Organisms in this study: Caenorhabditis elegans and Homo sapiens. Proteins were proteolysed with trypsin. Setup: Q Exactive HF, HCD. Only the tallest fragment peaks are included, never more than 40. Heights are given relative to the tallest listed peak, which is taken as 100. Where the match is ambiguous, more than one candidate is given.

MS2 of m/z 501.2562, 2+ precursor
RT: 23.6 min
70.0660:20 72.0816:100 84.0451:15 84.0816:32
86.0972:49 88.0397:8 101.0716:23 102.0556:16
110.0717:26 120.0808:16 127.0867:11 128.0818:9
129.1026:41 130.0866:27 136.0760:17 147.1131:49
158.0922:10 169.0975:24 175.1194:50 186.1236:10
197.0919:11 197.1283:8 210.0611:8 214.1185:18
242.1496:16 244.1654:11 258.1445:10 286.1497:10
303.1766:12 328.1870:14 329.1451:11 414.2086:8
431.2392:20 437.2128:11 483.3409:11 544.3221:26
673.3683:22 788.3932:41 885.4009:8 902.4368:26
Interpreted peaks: 175.12: y1 +R | 303.18: y2 +Q | 431.24: y3 +Q | 544.32: y4 +L | 673.37: y5 +E | 788.39: y6 +D | 902.44: y7 +N | 214.12: b2 +VN | 329.15: b3 +D | 158.09: y1-NH3 | 286.15: y2-NH3 | 414.21: y3-NH3 | 885.40: y7-NH3 | 197.09: b2-NH3 | 186.12: a2 | 242.15: LQ internal | 72.08: Imm-V | 84.05: Imm-E-H2O | 86.10: Imm-L/I | 88.04: Imm-D | 101.07: Imm-Q | 102.06: Imm-E
Top hit: VNDELQQR, secure
Monoisotopic mass: 1000.4938 Da; Share of listed intensity explained: 60%; Residues whose order the peaks leave open: none